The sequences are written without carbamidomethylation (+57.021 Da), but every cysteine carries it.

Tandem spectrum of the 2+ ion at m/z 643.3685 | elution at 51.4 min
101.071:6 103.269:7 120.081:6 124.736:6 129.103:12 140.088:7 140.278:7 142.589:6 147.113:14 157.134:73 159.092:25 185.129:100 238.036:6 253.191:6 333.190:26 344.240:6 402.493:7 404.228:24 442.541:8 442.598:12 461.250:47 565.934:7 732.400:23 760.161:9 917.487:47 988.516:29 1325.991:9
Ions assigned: 147.113 [y1 +K], 333.190 [y2 +W], 404.228 [y3 +A], 461.250 [y4 +G], 732.400 [y7 +GTI], 917.487 [y9 +GQ], 988.516 [y10 +A], 185.129 [b2 +LA], 129.103 [y1-H2O], 157.134 [a2], 101.071 [imm(Q)], 159.092 [imm(W)]
Plausible peptides:
* LAIAGQGTIGAWK: very high
Backbone bonds with an ion: 8 of 12 | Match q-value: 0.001 | Termini: one end was not made by the enzyme | Residues whose order the peaks leave open: L1-A2, G5-Q6, G7-I9

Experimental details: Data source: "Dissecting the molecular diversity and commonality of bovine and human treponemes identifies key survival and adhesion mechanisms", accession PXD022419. The sample: material: cell pellet. The protease used was trypsin. Instrument used: Q Exactive.